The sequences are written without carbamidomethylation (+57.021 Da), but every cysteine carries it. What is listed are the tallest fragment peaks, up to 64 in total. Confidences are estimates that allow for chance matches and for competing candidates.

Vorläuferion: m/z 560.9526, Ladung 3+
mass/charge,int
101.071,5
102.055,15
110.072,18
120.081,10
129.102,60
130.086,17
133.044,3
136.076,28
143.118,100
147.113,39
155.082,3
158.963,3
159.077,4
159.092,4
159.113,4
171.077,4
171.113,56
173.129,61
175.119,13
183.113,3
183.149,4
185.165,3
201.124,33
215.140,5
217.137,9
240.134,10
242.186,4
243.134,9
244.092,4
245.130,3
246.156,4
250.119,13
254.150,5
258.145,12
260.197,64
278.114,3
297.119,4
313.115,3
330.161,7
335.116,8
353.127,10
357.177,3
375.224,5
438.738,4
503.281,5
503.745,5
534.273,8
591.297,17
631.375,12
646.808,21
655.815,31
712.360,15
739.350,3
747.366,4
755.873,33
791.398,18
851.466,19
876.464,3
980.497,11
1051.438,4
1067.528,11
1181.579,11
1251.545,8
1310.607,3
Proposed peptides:
* VASLENSEGYKQDLK 0.99
Mods: none; Formula: C72H117N19O27; Monoisotopic mass: 1679.8366 Da; Precursor mass error: -0.4 ppm; Share of listed intensity explained: 82%; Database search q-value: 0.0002; Protein match: Cytoskeleton associated protein 4 (CKAP4, A0ABI7ZVG0); Residues: 258-272; Measured neutral mass: 1679.836 Da; Order not shown by the fragments: G9-Y10
Assigned peaks:
- imm. Q, 101.07
- imm. E, 102.06
- y1-H2O, 129.10
- y1-NH3, 130.09
- imm. Y, 136.08
- a2, 143.12
- y1, 147.11
- internal-AS, 159.08
- b2, 171.11
- internal-SL-CO, 173.13
- internal-SL-H2O, 183.11
- internal-SL, 201.12
- internal-LE-CO, 215.14
- b3-H2O, 240.13
- y2-H2O, 242.19
- internal-LE, 243.13
- internal-EN, 244.09
- b3, 258.15
- y2, 260.20
- internal-LEN, 357.18
- y3, 375.22
- y4, 503.28
- y9++, 534.27
- y10++, 591.30
- y5, 631.38
- y11-H2O++, 646.81
- y11++, 655.82
- y12++, 712.36
- y13-NH3++, 747.37
- y13++, 755.87
- y14++, 791.40
- y7, 851.47
- y8, 980.50
- y9, 1067.53
- y10, 1181.58
- y11, 1310.61

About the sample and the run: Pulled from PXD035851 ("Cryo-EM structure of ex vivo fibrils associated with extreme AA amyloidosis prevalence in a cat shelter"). Material from Felis catus was analysed. Proteolysis was carried out with trypsin. Instrument used: Q Exactive. Fragmentation used: HCD.